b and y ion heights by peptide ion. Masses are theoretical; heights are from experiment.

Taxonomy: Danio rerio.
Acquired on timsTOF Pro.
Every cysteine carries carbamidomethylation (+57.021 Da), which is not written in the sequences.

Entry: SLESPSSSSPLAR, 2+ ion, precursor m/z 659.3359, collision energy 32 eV
```text
201.123: 29 b2
330.166: 29 b3
417.198: 12 b4
456.293: 40 y4
543.325: 49 y5
630.357: 36 y6
717.389: 100 y7
804.421: 49 y8
901.474: 25 y9
988.506: 33 y10
1117.548: 14 y11
```

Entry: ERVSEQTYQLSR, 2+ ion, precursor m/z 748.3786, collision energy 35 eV
```text
262.151: 91 y2
286.151: 71 b2
472.251: 38 b4
601.294: 29 b5
666.357: 100 y5
767.405: 29 y6
830.400: 62 b7
1111.538: 44 y9
1121.522: 71 b9
1321.638: 76 b11
```

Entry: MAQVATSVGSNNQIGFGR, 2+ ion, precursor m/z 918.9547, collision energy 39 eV
```text
232.140: 39 y2
331.143: 24 b3
379.209: 51 y3
430.212: 100 b4
436.230: 24 y4
501.249: 21 b5
549.314: 42 y5
602.297: 42 b6
689.329: 8 b7
788.397: 32 b8
905.459: 30 y8
932.451: 19 b10
992.491: 23 y9
1049.512: 18 y10
1235.613: 41 y12
1336.660: 18 y13
1407.698: 17 y14
```

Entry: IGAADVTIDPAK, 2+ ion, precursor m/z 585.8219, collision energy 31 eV
```text
313.187: 12 b4
315.203: 74 y3
428.214: 58 b5
430.230: 51 y4
527.282: 71 b6
543.314: 46 y5
628.330: 31 b7
644.361: 100 y6
743.430: 27 y7
856.441: 11 b9
858.457: 47 y8
929.494: 61 y9
1000.531: 53 y10
1057.552: 67 y11
```

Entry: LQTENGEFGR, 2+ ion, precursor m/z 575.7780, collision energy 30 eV
```text
232.140: 64 y2
242.150: 49 b2
343.198: 79 b3
379.209: 55 y3
472.240: 8 b4
508.251: 21 y4
565.273: 95 y5
679.316: 91 y6
772.347: 26 b7
808.358: 39 y7
909.406: 100 y8
1037.465: 18 y9
```